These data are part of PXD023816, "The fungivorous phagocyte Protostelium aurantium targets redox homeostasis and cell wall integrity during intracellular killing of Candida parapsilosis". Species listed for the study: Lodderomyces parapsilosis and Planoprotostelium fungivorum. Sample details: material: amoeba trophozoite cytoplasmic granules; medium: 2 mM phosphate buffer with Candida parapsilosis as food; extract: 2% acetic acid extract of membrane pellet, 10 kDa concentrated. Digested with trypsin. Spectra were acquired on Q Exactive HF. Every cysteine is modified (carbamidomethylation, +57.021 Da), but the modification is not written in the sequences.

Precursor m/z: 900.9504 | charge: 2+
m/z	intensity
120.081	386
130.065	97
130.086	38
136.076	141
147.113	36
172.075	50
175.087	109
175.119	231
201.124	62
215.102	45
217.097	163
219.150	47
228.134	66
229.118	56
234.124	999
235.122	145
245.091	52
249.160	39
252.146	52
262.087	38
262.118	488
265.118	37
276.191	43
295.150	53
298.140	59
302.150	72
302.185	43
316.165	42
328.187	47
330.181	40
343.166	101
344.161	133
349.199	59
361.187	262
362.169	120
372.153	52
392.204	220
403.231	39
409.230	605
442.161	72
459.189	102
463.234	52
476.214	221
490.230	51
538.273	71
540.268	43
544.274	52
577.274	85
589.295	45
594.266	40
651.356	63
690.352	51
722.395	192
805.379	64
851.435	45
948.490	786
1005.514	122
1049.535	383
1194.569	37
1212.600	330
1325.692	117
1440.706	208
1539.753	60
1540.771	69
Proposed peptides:
1. NFVDLYTPEALEPHR (very high)
Modifications: none | Elemental formula: C82H121N21O25 | Theoretical neutral mass: 1799.8842 Da | Share of listed intensity explained: 76% | Bonds covered: 12 of 14 | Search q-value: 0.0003
Interpreted peaks:
ion	m/z
a(2)	234.124
y(8)	948.490
y(3)	409.230
b(2)	262.118
F immonium	120.081
y(9)	1049.535
y(10)	1212.600
b(3)	361.187
y(1)	175.119
b(4)	476.214
y(3)-NH3	392.204
y(12)	1440.706
y(6)	722.395
Y immonium	136.076
b(3)-NH3	344.161
int. FVD	362.169
y(11)	1325.692
b(4)-NH3	459.189
y(4)	538.273
b(14)-NH3²⁺	805.379
y(5)	651.356
int. DL-CO	201.124
int. PEA	298.140
int. DL	229.118
y(2)-NH3	295.150
b(2)-NH3	245.091
int. VDL	328.187
b(5)	589.295
y(7)	851.435
int. VD	215.102
int. PEALE	540.268
int. YT	265.118